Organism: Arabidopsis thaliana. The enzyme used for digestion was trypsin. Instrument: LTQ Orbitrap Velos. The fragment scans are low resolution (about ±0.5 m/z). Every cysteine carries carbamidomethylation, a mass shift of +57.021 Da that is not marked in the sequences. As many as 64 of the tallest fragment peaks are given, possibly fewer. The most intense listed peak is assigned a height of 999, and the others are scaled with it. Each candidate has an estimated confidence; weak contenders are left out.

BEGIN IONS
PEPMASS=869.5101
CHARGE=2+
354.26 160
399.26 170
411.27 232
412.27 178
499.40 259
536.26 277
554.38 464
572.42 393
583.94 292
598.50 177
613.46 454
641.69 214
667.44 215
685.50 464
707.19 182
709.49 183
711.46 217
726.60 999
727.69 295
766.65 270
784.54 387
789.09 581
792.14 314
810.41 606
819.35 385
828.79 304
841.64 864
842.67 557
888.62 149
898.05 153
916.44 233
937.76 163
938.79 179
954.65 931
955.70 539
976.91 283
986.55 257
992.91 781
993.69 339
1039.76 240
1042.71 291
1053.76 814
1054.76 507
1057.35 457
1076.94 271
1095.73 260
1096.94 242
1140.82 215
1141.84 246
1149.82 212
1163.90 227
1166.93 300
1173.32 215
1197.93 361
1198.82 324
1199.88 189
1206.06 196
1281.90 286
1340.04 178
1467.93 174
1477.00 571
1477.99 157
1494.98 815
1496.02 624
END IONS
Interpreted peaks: 499.40 y4, 613.46 y5, 726.60 y6, 841.64 y7, 954.65 y8, 1053.76 y9, 1166.93 y10, 583.94 y10²⁺, 1281.90 y11, 641.69 y11²⁺, 1496.02 y13, 792.14 y14²⁺, 572.42 b5, 685.50 b6, 784.54 b7, 1494.98 b13, 709.49 y6-NH3, 1149.82 y10-NH3, 554.38 b5-H2O, 667.44 b6-H2O, 1477.00 b13-H2O, 727.69 y6 iso1, 842.67 y7 iso1, 955.70 y8 iso1, 1054.76 y9 iso1
Peptide call: (ac)-LSLTDIVIDINRVPK
How sure: 85%
Close rivals: none of these, 15%
Modified residues: acetylation on the N-terminus | Elemental formula: C78H136N20O24 | Intensity explained: 53% | Backbone bonds with an ion: 11 of 14 | Residues the ladder does not order: L3-T4, R12-V13, P14-K15